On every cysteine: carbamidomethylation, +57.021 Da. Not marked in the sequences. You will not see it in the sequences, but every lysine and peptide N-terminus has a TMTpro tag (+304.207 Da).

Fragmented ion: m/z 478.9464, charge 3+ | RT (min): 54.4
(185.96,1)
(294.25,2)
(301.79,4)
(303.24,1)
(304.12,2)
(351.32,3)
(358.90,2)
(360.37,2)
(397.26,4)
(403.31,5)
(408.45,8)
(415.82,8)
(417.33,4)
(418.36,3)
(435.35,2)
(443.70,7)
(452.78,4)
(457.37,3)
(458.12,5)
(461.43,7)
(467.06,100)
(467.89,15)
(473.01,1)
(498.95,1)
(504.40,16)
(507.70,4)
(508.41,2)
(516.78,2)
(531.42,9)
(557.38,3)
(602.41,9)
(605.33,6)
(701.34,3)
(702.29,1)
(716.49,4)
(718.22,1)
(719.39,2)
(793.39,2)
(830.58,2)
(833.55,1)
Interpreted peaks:
mz,ion
304.12,y2
351.32,y6-H2O²⁺
403.31,y3
408.45,y7-H2O²⁺
415.82,b5²⁺
417.33,y7²⁺
418.36,b1
452.78,y8²⁺
457.37,b6-H2O²⁺
504.40,y4
531.42,b2
557.38,b8-H2O²⁺
602.41,b3
605.33,y5
701.34,y6-H2O
702.29,y6-H2O 13C
716.49,b4
719.39,y6
830.58,b5
Peptide candidates:
* LIANNTTVER [99%]
PTMs: only the fixed ones | Elemental formula: C55[13C]7H108N16[15N]2O20 | Calculated monoisotopic mass: 1433.8163 Da | Matched intensity: 37% | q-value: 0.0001 | Taxon: Mus musculus | Residues whose order the peaks leave open: E9-R10

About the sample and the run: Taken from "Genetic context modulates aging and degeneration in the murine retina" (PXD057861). Derived from Mus musculus. Experimental condition: material: retina; mixed conditions: nine mouse strains at 4, 12 and 18 months, both sexes, plus pooled carrier channel. Digestion enzyme: trypsin. Data were collected with CID fragmentation on Orbitrap Eclipse. MS2 resolution: low (0.5 m/z tolerance).